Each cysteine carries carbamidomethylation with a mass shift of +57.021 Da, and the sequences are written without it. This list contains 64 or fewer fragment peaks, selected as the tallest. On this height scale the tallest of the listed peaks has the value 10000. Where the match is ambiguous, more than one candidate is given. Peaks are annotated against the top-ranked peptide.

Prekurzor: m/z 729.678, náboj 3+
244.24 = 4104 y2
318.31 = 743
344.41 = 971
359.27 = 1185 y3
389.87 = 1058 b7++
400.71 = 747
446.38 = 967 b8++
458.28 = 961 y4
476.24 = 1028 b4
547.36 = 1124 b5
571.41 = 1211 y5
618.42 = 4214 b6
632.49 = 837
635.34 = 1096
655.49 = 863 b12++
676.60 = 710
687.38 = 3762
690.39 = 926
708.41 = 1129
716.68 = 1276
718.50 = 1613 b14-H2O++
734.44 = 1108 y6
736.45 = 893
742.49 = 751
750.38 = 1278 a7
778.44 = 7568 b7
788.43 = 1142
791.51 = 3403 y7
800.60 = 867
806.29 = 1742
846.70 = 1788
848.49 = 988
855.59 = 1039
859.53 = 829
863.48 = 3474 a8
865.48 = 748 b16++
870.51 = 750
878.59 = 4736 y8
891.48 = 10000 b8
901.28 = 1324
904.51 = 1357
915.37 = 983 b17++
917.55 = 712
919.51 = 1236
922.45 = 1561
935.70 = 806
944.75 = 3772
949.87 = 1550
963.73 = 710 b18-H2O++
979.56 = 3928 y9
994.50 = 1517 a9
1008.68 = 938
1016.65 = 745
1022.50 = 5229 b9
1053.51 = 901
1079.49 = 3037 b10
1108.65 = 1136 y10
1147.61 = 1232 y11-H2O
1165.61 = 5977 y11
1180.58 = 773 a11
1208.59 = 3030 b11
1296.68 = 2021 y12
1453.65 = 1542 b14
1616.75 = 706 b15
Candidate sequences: {"RGFDAACLMGETSGYLVDPK": 0.99}
Modified residues: only the fixed ones
Monoisotopic mass: 2186.0136 Da
Matched intensity: 69%
Cleavages seen: 15 of 19
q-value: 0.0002
Order taken from the database: R1-D4, P19-K20

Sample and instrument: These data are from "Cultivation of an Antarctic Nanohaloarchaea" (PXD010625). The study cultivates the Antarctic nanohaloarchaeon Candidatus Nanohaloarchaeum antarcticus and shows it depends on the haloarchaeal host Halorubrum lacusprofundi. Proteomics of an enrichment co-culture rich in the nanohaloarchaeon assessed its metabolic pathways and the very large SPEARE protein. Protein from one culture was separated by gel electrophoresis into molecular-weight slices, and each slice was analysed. Sample conditions: run type: fraction series; organism: Candidatus Nanohaloarchaeum antarcticus with Halorubrum lacusprofundi (enrichment co-culture); material: cells (whole cell protein extract); extract: SDS-PAGE gel slice, in-gel trypsin digest; fraction: gel slice below 52 kDa. Cleaved with trypsin. The peptides were measured on Orbitrap Fusion Lumos. Fragments were measured at unit resolution, so match them within 0.5 m/z.